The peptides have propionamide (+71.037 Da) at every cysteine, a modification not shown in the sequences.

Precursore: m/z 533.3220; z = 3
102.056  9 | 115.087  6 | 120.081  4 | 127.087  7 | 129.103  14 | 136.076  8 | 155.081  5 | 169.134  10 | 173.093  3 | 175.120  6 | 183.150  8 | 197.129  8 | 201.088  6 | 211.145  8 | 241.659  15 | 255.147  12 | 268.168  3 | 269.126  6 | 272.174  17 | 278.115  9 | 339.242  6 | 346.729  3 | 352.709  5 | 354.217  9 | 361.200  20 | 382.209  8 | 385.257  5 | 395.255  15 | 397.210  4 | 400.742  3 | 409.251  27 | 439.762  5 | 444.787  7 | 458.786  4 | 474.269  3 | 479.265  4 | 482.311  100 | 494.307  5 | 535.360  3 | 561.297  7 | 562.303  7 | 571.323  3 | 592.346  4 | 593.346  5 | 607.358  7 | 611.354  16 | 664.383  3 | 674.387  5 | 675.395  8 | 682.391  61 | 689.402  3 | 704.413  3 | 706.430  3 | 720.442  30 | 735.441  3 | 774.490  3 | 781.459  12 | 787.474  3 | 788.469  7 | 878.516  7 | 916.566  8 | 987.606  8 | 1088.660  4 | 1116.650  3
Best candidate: GPNIKPLPVAEPLPR
Certainty: 0.99
Close rivals: none close
Modifications: none
Calculated mass: 1596.9352 Da
Precursor error: +5.6 ppm
Intensity explained: 74%
Backbone bonds with an ion: 13 of 14
Observed mass: 1596.944 Da
Stretches of unproven order: G1-P2
Assignments: 102.056 [immonium E]; 127.087 [a(2)]; 155.081 [b(2)]; 169.134 [int. PV-CO]; 173.093 [int. AE-CO]; 175.120 [y(1)]; 183.150 [int. PL-CO]; 197.129 [int. PV]; 201.088 [int. AE]; 211.145 [int. PL]; 241.659 [y(4) 2+]; 255.147 [y(2)-NH3]; 268.168 [int. PVA]; 269.126 [b(3)]; 272.174 [y(2)]; 339.242 [int. IKP]; 354.217 [a(4)]; 382.209 [b(4)]; 385.257 [y(3)]; 397.210 [int. PVAE]; 400.742 [b(8)-NH3 2+]; 409.251 [b(8) 2+]; 439.762 [y(8) 2+]; 458.786 [b(9) 2+]; 482.311 [y(4)]; 494.307 [b(10) 2+]; 593.346 [y(5)-H2O]; 607.358 [b(6)]; 611.354 [y(5)]; 664.383 [y(6)-H2O]; 682.391 [y(6)]; 720.442 [b(7)]; 781.459 [y(7)]; 878.516 [y(8)]; 916.566 [b(9)]; 987.606 [b(10)]; 1088.660 [y(10)]; 1116.650 [b(11)]

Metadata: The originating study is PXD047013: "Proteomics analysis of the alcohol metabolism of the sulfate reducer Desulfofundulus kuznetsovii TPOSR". Sample origin: Desulfofundulus sp. TPOSR. Experimental condition: strain: TPOSR (DSM 110707); genome: GCF_011393055.1; material: cells; treatment: lactate (20 mM) as electron donor; time: mid-exponential phase. Cleaved with trypsin. Recorded with HCD fragmentation (instrument: Orbitrap Exploris 480).